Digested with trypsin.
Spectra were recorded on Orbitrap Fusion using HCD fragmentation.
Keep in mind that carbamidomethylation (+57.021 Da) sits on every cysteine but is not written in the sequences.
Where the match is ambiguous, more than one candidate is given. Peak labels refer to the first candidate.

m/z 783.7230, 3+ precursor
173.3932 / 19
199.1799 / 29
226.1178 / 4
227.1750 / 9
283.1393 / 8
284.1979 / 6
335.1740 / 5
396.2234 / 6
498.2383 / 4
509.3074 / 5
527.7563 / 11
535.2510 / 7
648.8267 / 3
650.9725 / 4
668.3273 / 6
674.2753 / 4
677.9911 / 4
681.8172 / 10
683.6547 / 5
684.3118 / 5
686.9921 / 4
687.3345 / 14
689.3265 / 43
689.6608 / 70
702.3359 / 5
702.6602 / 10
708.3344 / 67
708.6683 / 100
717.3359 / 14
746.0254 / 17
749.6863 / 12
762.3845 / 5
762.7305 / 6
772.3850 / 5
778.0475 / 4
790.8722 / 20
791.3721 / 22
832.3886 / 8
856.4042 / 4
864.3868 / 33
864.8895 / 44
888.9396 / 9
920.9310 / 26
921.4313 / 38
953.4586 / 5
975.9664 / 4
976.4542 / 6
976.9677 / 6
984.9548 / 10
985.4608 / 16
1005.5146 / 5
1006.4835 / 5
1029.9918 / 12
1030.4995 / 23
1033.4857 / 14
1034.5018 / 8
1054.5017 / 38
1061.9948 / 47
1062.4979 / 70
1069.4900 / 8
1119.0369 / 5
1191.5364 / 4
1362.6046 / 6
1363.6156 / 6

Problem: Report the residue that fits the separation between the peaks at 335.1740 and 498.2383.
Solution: The observed gap, 163.0643, agrees with the residue mass of tyrosine (Y), 163.0633.

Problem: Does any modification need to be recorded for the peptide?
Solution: Yes, record oxidation on M7.

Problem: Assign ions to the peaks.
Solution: {"y3 +GMK": 335.1740, "y4 +Y": 498.2383, "y5 +W": 684.3118, "y7 +TA": 856.4042, "y9 +PT": 1054.5017, "y9++": 527.7563, "y13++": 681.8172, "y14++ +A": 717.3359, "y15++ +F": 790.8722, "y16++ +M(ox)": 864.3868, "y17++ +L": 920.9310, "y18++ +Q": 984.9548, "y19++ +P": 1033.4857, "y19+++": 689.3265, "y20++ +G": 1061.9948, "y21+++ +L": 746.0254, "b2 +LL": 227.1750, "b3 +G": 284.1979, "b5 +PQ": 509.3074, "y14-H2O++": 708.3344, "y16-CH4SO++": 832.3886, "y18-NH3++": 976.4542, "y20-CH4SO++": 1029.9918, "a2": 199.1799, "p-CH4SO+++": 762.3845, "p-NH3+++": 778.0475, "internal GPQ": 283.1393, "internal LGPQ": 396.2234, "y19+++ iso1": 689.6608, "y15++ iso1": 791.3721, "y16++ iso1": 864.8895, "y17++ iso1": 921.4313, "y18++ iso1": 985.4608, "y20-CH4SO++ iso1": 1030.4995, "y20++ iso1": 1062.4979}

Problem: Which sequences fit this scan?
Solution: LLGPQLM(ox)FAGGGHPTTAWYGMK (firm, 99%)